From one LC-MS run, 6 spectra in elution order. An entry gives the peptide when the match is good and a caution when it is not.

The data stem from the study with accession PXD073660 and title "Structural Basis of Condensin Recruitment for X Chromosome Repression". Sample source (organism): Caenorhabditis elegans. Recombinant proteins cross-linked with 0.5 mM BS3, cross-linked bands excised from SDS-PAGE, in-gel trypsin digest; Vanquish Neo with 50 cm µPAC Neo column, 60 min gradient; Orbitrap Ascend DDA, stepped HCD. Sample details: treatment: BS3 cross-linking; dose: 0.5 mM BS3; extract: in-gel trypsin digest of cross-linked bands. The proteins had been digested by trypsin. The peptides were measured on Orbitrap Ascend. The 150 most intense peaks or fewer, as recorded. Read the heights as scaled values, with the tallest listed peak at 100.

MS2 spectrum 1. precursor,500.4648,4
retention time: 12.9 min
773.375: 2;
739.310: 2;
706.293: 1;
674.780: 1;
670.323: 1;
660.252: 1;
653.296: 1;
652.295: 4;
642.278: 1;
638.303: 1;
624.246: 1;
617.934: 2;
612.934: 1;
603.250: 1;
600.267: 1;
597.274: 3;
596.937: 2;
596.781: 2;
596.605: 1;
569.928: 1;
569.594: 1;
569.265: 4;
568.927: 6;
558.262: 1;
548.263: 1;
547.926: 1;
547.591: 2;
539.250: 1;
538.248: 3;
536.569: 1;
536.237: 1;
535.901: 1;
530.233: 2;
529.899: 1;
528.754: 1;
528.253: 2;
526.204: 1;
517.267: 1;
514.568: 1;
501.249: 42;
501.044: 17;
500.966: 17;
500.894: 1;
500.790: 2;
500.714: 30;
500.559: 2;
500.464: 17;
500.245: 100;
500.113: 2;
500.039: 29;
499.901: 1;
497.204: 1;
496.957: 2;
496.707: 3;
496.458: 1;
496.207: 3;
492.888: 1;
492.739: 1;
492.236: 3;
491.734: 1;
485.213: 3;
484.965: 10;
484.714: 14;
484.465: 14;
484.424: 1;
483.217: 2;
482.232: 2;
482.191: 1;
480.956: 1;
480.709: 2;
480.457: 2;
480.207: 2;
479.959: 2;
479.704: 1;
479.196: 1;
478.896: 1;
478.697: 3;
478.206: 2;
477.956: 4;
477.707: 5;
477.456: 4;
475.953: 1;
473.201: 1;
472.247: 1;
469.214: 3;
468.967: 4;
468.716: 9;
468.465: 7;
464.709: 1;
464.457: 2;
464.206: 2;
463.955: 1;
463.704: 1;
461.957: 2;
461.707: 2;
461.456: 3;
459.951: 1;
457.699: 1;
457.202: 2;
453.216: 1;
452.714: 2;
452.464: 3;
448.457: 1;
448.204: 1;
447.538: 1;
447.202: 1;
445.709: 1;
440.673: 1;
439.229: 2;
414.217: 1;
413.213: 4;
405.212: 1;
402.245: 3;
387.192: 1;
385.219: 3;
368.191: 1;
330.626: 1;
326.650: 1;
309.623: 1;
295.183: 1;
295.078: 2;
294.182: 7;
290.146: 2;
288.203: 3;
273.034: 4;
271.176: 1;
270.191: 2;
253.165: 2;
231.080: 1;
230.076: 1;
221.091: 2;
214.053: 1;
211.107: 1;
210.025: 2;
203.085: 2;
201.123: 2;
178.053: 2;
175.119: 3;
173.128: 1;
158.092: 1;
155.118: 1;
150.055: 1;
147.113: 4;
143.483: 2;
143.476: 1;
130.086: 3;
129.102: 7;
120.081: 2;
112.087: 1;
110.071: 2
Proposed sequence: MM(diox)VEHM(ox)HSTSKNDEFK
ID confidence: toss-up
Competing matches: M(diox)MVEHM(ox)HSTSKNDEFK - toss-up
Localization is not certain.
Taxon: Caenorhabditis elegans
Labelled peaks (first sequence): 147.113 [y1 +K] | 294.182 [y2 +F] | 538.248 [y4 +DE] | 652.295 [y5 +N] | 326.650 [y5++] | 528.253 [y9++] | 596.781 [y10++ +H] | 447.202 [y11+++ +M(ox)] | 492.888 [y12+++ +H] | 535.901 [y13+++ +E] | 568.927 [y14+++ +V] | 295.078 [b2 +MM(diox)] | 660.252 [b5 +VEH] | 330.626 [b5++] | 526.204 [b13+++] | 129.102 [y1-H2O] | 130.086 [y1-NH3] | 405.212 [y3-H2O] | 484.465 [precursor-CH4SO++++] | 496.207 [precursor-NH3++++] | 500.464 [precursor++++] | 110.071 [immonium H] | 120.081 [immonium F] | 295.183 [y2 isotope] | 447.538 [y11+++ isotope] | 484.714 [precursor-CH4SO++++ isotope] | 484.965 [precursor-CH4SO++++ 2nd isotope] | 485.213 [precursor-CH4SO++++ 3rd isotope] | 496.458 [precursor-NH3++++ isotope] | 500.714 [precursor++++ isotope] | 500.966 [precursor++++ 2nd isotope] | 528.754 [y9++ isotope] | 536.237 [y13+++ isotope] | 536.569 [y13+++ 2nd isotope] | 539.250 [y4 isotope] | 569.265 [y14+++ isotope] | 569.594 [y14+++ 2nd isotope] | 569.928 [y14+++ 3rd isotope] | 653.296 [y5 isotope]

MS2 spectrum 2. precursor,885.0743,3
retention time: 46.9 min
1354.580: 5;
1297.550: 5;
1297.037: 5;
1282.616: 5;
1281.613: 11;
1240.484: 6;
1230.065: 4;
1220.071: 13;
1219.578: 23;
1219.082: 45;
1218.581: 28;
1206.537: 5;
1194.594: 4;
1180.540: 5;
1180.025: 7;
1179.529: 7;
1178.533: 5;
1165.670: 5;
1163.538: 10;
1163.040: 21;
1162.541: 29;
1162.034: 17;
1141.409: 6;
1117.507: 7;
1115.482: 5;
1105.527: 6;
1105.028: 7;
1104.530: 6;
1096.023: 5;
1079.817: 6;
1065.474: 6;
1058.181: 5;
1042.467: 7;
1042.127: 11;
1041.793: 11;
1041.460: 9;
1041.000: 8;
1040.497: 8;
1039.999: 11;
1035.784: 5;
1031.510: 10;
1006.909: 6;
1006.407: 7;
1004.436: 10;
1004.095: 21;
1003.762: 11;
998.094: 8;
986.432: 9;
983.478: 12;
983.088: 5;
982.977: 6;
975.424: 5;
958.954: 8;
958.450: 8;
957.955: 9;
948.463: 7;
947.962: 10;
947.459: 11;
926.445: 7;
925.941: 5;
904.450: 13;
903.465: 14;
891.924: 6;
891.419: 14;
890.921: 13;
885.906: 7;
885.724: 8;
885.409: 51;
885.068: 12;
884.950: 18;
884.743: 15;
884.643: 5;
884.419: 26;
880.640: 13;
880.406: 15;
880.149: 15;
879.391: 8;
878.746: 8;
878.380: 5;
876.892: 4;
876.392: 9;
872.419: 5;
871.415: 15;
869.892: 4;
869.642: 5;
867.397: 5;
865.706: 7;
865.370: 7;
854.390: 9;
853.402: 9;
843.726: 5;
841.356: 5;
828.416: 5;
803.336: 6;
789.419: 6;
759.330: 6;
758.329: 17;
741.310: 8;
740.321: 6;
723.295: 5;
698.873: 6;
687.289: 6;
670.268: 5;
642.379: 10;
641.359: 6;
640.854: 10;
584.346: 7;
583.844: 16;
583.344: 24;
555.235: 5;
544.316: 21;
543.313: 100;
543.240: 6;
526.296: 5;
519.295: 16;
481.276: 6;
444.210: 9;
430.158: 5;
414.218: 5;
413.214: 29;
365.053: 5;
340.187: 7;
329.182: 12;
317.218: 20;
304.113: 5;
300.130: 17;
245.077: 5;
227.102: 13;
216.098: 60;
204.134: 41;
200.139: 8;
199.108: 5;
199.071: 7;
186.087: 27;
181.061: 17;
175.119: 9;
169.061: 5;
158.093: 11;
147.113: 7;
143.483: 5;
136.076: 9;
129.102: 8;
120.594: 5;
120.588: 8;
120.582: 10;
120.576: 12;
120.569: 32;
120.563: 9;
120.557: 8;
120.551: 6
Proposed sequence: SQLDENAIDEQESYQNM(ox)VPEIGK
ID confidence: likely
Labelled peaks: 147.113 [y1 +K] | 204.134 [y2 +G] | 317.218 [y3 +I] | 543.313 [y5 +PE] | 642.379 [y6 +V] | 789.419 [y7 +M(ox)] | 903.465 [y8 +N] | 1031.510 [y9 +Q] | 1194.594 [y10 +Y] | 1281.613 [y11 +S] | 216.098 [b2 +SQ] | 329.182 [b3 +L] | 444.210 [b4 +D] | 687.289 [b6 +EN] | 758.329 [b7 +A] | 871.415 [b8 +I] | 986.432 [b9 +D] | 1115.482 [b10 +E] | 129.102 [y1-H2O] | 199.071 [b2-NH3] | 555.235 [b5-H2O] | 670.268 [b6-NH3] | 740.321 [b7-H2O] | 741.310 [b7-NH3] | 853.402 [b8-H2O] | 854.390 [b8-NH3] | 1354.580 [b12-H2O] | 958.450 [a9] | 879.391 [precursor-NH3+++] | 885.068 [precursor+++] | 340.187 [internal PEI] | 430.158 [internal DENA] | 136.076 [immonium Y] | 544.316 [y5 isotope] | 759.330 [b7 isotope] | 872.419 [b8 isotope] | 1282.616 [y11 isotope]

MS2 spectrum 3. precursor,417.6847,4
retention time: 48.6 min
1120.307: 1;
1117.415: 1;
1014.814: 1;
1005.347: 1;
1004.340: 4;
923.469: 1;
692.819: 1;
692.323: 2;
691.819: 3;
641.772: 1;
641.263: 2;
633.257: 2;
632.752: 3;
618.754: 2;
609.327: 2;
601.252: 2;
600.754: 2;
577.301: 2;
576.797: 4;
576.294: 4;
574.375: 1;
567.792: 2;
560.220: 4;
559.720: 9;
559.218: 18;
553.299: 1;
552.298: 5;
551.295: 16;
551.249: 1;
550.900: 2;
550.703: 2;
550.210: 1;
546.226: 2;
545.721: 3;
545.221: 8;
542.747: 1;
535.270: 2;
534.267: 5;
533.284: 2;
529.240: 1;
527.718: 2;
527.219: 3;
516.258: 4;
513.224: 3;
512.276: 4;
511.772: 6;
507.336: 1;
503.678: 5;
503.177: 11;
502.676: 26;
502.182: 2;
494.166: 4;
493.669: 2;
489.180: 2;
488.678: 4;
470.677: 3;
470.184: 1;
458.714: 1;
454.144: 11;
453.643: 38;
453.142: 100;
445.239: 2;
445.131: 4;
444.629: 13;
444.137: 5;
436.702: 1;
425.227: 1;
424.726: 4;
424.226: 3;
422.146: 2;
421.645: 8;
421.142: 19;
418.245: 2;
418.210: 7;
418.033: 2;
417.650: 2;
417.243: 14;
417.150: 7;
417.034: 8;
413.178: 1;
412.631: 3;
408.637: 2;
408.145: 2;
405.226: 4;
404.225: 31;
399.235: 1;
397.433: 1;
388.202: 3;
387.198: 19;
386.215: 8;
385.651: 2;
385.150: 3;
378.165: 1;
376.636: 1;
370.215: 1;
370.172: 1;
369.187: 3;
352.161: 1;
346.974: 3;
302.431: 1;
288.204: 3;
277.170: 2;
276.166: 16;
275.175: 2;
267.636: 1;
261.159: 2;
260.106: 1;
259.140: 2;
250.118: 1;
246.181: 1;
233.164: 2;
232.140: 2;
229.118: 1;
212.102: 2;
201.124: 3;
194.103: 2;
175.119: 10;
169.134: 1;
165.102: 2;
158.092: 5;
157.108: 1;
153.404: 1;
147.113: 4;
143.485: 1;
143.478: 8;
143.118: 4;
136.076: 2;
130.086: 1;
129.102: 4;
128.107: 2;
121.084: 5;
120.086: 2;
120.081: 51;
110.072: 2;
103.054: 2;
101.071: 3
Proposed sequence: QGM(ox)FSNADVLFQTR, carrying a calcium ion in place of two protons (+37.947 Da) at an undetermined site
ID confidence: very likely
Taxon: Caenorhabditis elegans
Labelled peaks: 175.119 [y1 +R] | 276.166 [y2 +T] | 404.225 [y3 +Q] | 551.295 [y4 +F] | 458.714 [y7++ +D(ca)VL] | 551.249 [y9++ +NA] | 1004.340 [b9] | 1117.415 [b10 +L] | 157.108 [y1-H2O] | 259.140 [y2-NH3] | 386.215 [y3-H2O] | 387.198 [y3-NH3] | 194.103 [y3-NH3++] | 533.284 [y4-H2O] | 534.267 [y4-NH3] | 267.636 [y4-NH3++] | 542.747 [y9-NH3++] | 101.071 [a1] | 158.092 [a2] | 413.178 [precursor-H2O++++] | 120.081 [immonium F] | 121.084 [immonium F isotope] | 277.170 [y2 isotope] | 388.202 [y3-NH3 isotope] | 405.226 [y3 isotope] | 535.270 [y4-NH3 isotope] | 552.298 [y4 isotope] | 553.299 [y4 2nd isotope] | 1005.347 [b9 isotope]

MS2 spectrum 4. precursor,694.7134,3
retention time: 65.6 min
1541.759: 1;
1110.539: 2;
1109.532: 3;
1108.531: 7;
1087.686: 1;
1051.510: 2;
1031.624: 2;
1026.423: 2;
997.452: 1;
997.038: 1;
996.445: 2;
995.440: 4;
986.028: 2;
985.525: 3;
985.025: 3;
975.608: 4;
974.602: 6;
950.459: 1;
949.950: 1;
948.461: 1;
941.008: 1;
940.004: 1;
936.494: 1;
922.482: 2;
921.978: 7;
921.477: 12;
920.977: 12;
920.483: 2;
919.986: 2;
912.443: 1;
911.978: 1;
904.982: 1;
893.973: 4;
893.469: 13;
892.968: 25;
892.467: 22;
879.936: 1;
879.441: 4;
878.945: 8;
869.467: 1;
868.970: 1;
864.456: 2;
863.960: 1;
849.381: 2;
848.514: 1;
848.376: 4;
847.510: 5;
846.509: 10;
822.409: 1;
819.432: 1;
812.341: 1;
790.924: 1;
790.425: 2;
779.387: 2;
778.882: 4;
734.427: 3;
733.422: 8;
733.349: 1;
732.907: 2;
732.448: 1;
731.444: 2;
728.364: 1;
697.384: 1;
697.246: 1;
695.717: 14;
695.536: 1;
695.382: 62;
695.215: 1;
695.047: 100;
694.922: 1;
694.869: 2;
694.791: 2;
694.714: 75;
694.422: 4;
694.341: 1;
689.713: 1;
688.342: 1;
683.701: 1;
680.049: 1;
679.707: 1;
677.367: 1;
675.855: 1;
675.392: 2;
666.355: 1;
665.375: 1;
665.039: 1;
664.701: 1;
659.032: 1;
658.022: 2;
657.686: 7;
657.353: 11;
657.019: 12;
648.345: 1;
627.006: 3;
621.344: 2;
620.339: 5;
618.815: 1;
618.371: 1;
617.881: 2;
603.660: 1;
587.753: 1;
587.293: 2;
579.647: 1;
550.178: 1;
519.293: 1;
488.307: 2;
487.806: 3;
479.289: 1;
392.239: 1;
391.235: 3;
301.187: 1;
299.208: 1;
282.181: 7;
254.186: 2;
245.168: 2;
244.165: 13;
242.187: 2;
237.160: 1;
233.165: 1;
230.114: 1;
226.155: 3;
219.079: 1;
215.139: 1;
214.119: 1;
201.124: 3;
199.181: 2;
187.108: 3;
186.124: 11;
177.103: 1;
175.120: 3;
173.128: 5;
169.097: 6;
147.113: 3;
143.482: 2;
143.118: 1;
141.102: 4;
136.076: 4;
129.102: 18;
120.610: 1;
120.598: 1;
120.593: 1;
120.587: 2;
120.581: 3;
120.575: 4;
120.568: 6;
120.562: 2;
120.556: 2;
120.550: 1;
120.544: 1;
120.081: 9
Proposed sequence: IK(cam)GFDDDFIKLLTQFPK
ID confidence: toss-up
Competing matches: IKGFD(cam)DDFIKLLTQFPK - long shot
Localization is not certain.
Labelled peaks (first sequence): 147.113 [y1 +K] | 244.165 [y2 +P] | 391.235 [y3 +F] | 519.293 [y4 +Q] | 620.339 [y5 +T] | 733.422 [y6 +L] | 846.509 [y7 +L] | 974.602 [y8 +K] | 487.806 [y8++] | 1087.686 [y9 +I] | 617.881 [y10++ +F] | 675.392 [y11++ +D] | 732.907 [y12++ +D] | 790.425 [y13++ +D] | 863.960 [y14++ +F] | 892.467 [y15++ +G] | 985.025 [y16++ +K(cam)] | 657.019 [y16+++] | 299.208 [b2 +IK(cam)] | 733.349 [b6] | 848.376 [b7 +D] | 995.440 [b8 +F] | 1108.531 [b9 +I] | 618.815 [b10++ +K] | 919.986 [b15++] | 129.102 [y1-H2O] | 226.155 [y2-H2O] | 479.289 [y8-NH3++] | 282.181 [b2-NH3] | 141.102 [b2-H2O++] | 666.355 [b11-H2O++] | 694.714 [precursor+++] | 215.139 [internal LT] | 230.114 [internal TQ] | 242.187 [internal IK] | 120.081 [immonium F] | 245.168 [y2 isotope] | 392.239 [y3 isotope] | 488.307 [y8++ isotope] | 621.344 [y5 isotope] | 657.353 [y16+++ isotope] | 657.686 [y16+++ 2nd isotope] | 658.022 [y16+++ 3rd isotope] | 734.427 [y6 isotope] | 790.924 [y13++ isotope] | 847.510 [y7 isotope] | 848.514 [y7 2nd isotope] | 849.381 [b7 isotope] | 864.456 [y14++ isotope] | 892.968 [y15++ isotope] | 893.469 [y15++ 2nd isotope] | 893.973 [y15++ 3rd isotope] | 920.483 [b15++ isotope] | 975.608 [y8 isotope] | 985.525 [y16++ isotope] | 986.028 [y16++ 2nd isotope] | 996.445 [b8 isotope] | 997.452 [b8 2nd isotope] | 1109.532 [b9 isotope] | 1110.539 [b9 2nd isotope]

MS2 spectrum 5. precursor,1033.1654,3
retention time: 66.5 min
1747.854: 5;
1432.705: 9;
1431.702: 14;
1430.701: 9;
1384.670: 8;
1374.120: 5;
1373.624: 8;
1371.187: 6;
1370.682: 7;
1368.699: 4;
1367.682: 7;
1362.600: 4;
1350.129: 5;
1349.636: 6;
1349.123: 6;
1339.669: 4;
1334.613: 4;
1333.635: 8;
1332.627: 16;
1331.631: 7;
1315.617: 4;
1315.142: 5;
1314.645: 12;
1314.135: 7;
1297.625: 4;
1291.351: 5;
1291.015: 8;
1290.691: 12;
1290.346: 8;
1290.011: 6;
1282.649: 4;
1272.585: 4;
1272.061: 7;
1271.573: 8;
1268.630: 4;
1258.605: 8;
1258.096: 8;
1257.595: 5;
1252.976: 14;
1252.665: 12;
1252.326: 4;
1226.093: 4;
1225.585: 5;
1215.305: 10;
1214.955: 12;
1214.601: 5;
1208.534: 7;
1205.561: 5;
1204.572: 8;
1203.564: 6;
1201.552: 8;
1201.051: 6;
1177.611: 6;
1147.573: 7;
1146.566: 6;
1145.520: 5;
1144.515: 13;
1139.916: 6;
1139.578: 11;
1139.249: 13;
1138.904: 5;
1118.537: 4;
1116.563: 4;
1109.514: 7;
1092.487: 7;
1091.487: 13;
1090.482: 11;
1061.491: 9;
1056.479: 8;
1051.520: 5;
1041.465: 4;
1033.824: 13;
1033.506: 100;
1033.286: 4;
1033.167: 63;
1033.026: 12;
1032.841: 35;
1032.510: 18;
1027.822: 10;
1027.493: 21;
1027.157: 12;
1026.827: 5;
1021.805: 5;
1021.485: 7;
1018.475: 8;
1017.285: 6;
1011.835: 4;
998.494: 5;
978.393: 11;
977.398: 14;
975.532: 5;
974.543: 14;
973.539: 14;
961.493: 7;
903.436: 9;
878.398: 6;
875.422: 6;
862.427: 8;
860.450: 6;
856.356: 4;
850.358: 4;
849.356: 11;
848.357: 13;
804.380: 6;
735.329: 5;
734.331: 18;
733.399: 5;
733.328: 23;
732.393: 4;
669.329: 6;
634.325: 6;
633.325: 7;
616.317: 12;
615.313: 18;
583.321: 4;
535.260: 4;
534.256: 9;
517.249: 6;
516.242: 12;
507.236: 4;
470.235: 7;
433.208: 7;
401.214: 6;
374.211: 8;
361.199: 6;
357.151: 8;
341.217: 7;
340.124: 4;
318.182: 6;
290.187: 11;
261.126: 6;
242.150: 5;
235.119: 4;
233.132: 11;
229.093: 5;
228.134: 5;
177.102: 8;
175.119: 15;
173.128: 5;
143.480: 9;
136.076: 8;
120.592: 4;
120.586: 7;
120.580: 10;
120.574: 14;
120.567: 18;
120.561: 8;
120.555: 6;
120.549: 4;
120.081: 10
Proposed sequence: NNQLLLIK(cm)SFHNFFDM(ox)WANSTTPER
ID confidence: long shot
Labelled peaks: 175.119 [y1 +R] | 401.214 [y3 +PE] | 804.380 [y7] | 875.422 [y8 +A] | 1061.491 [y9 +W] | 1208.534 [y10 +M(ox)] | 1258.096 [y20++] | 229.093 [b2 +NN] | 357.151 [b3 +Q] | 470.235 [b4 +L] | 583.321 [b5 +L] | 1204.572 [b19++] | 1349.123 [b22++ +STT] | 1226.093 [y20-CH4SO++] | 340.124 [b3-NH3] | 732.393 [b12-NH3++] | 1011.835 [precursor-CH4SO+++] | 1027.157 [precursor-H2O+++] | 1033.167 [precursor+++] | 120.081 [immonium F] | 1027.493 [precursor-H2O+++ isotope] | 1027.822 [precursor-H2O+++ 2nd isotope] | 1033.506 [precursor+++ isotope] | 1258.605 [y20++ isotope]

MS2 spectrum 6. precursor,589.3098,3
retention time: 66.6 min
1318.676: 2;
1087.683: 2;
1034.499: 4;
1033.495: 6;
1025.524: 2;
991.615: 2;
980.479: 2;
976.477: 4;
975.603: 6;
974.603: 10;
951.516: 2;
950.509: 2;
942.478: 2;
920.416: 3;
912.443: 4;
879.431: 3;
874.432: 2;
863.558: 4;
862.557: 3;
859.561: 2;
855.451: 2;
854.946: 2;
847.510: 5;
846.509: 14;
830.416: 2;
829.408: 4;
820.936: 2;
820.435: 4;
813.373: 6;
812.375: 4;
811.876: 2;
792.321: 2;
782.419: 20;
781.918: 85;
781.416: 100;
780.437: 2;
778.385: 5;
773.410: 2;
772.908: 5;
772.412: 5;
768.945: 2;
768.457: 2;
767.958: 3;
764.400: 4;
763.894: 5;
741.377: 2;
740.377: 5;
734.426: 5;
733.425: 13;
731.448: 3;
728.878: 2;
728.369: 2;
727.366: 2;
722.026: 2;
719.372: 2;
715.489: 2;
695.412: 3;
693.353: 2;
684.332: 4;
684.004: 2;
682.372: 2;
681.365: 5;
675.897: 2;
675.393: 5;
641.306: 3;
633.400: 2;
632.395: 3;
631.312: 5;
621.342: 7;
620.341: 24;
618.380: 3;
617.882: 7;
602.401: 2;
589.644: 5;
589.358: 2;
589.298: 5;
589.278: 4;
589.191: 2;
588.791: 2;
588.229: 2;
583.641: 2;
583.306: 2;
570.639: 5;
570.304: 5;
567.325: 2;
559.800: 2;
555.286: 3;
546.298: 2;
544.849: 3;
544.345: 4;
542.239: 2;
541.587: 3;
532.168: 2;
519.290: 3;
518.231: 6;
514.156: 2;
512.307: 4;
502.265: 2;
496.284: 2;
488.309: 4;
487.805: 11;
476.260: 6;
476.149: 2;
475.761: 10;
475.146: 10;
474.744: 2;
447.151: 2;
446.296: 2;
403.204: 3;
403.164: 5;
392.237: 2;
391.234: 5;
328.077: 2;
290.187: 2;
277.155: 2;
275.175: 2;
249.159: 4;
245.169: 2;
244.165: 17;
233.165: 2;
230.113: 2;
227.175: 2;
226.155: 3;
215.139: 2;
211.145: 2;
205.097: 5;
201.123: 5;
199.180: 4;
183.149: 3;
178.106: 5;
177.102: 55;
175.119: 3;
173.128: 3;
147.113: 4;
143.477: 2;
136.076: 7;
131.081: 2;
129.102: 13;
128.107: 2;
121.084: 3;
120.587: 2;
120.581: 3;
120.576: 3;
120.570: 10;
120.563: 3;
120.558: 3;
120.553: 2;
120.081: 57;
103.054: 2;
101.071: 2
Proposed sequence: GFD(-h2o)DDFIKLLTQFPK
ID confidence: toss-up
Competing matches: GFDD(-h2o)DFIKLLTQFPK - toss-up
Localization is not certain.
Taxon: Caenorhabditis elegans
Labelled peaks (first sequence): 147.113 [y1 +K] | 244.165 [y2 +P] | 391.234 [y3 +F] | 519.290 [y4 +Q] | 620.341 [y5 +T] | 733.425 [y6 +L] | 846.509 [y7 +L] | 974.603 [y8 +K] | 487.805 [y8++] | 1087.683 [y9 +I] | 544.345 [y9++] | 617.882 [y10++ +F] | 675.393 [y11++ +D] | 781.416 [y13++ +D(-h2o)D] | 854.946 [y14++ +F] | 570.304 [y14+++] | 205.097 [b2 +GF] | 532.168 [b5 +D(-h2o)DD] | 792.321 [b7 +FI] | 920.416 [b8 +K] | 1033.495 [b9 +L] | 129.102 [y1-H2O] | 226.155 [y2-H2O] | 502.265 [y4-NH3] | 772.412 [y13-H2O++] | 514.156 [b5-H2O] | 177.102 [a2] | 583.306 [precursor-H2O+++] | 199.180 [internal LL-CO] | 215.139 [internal LT] | 227.175 [internal LL] | 230.113 [internal TQ] | 328.077 [internal D(-h2o)DD] | 475.146 [internal FD(-h2o)DD] | 101.071 [immonium Q] | 120.081 [immonium F] | 178.106 [a2 isotope] | 245.169 [y2 isotope] | 392.237 [y3 isotope] | 476.149 [internal FD(-h2o)DD isotope] | 488.309 [y8++ isotope] | 544.849 [y9++ isotope] | 570.639 [y14+++ isotope] | 583.641 [precursor-H2O+++ isotope] | 618.380 [y10++ isotope] | 621.342 [y5 isotope] | 675.897 [y11++ isotope] | 734.426 [y6 isotope] | 772.908 [y13-H2O++ isotope] | 773.410 [y13-H2O++ 2nd isotope] | 781.918 [y13++ isotope] | 782.419 [y13++ 2nd isotope] | 847.510 [y7 isotope] | 855.451 [y14++ isotope] | 975.603 [y8 isotope] | 1034.499 [b9 isotope]